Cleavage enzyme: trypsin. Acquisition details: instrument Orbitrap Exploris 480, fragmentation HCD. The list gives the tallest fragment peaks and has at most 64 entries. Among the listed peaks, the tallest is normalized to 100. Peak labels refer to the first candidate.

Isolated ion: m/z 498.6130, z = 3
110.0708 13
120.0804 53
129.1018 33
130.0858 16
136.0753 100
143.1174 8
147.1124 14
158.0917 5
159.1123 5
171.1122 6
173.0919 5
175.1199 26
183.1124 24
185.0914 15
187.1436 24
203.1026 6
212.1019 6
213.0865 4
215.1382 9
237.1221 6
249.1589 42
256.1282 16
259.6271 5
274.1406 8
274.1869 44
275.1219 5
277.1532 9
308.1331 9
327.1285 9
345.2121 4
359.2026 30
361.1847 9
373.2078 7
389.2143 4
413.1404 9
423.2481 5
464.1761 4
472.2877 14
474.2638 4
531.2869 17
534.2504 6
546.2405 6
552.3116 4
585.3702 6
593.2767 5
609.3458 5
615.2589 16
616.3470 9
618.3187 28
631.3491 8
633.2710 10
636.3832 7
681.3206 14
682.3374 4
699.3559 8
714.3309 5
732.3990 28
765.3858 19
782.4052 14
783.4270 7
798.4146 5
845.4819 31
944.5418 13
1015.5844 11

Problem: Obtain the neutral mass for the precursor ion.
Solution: It comes to 1492.817 Da, via (m/z − 1.00728) × 3.

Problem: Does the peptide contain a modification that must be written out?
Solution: No reportable modification.

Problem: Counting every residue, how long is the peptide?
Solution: Residues: 13.

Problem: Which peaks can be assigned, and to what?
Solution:
175.1199 y1 +R
274.1869 y2 +V
389.2143 y3 +D
631.3491 y5 +NK
732.3990 y6 +T
845.4819 y7 +I
423.2481 y7^2
944.5418 y8 +V
1015.5844 y9 +A
609.3458 y11^2 +TT
277.1532 b2 +YL
158.0917 y1-17
249.1589 a2
256.1282 int. TTA-18
274.1406 int. TTA
373.2078 int. TTAV
136.0753 immonium Y

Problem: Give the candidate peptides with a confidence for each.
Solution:
1. YLTTAVITNKDVR [0.99]

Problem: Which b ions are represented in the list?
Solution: b2.

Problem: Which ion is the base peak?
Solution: m/z 136.0753: immonium Y, the immonium ion of tyrosine.